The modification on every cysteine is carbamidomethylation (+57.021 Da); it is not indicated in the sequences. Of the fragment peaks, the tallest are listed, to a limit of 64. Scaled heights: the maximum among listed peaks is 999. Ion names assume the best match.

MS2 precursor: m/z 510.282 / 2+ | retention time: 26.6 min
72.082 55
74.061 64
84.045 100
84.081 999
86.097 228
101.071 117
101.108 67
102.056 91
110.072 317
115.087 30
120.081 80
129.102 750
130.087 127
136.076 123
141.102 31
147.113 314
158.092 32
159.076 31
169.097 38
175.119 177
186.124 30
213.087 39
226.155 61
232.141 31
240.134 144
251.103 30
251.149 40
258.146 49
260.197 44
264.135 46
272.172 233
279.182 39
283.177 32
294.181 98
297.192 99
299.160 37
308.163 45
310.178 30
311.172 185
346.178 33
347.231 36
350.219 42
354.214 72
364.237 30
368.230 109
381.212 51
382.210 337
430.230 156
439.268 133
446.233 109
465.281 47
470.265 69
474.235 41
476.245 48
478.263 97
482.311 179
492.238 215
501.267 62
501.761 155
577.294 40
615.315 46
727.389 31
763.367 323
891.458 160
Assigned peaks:
147.113	y1+ +K
430.230	y4+ +PGE
577.294	y5+ +F
763.367	y7+ +GE
891.458	y8+ +K
446.233	y8++
129.102	y1-H2O+
130.087	y1-NH3+
258.146	y2-H2O+
297.192	b3-NH3+
101.108	a1+
84.045	imm E-H2O
84.081	imm K-NH3
102.056	imm E
120.081	imm F
Proposed sequence: KKGEFPGEK, 99%
Elemental formula: C46H74N12O14
Theoretical neutral mass: 1018.5447 Da
Share of listed intensity explained: 45%
From protein: General transcription factor 3C polypeptide 1 (GTF3C1, Q12789)
Position in protein: 1232-1240
Protein's organism: Homo sapiens
Residues whose order the peaks leave open: G3-E4, P6-E8

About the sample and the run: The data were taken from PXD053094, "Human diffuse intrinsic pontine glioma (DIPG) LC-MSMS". The sample originates from Homo sapiens. Conditions of this sample: material: anti-Flag immunoprecipitate from whole-cell lysate; extract: Flag affinity pull-down, SDS-PAGE gel bands. Proteolysis: trypsin. Instrument used: Q Exactive HF. Fragmentation used: HCD.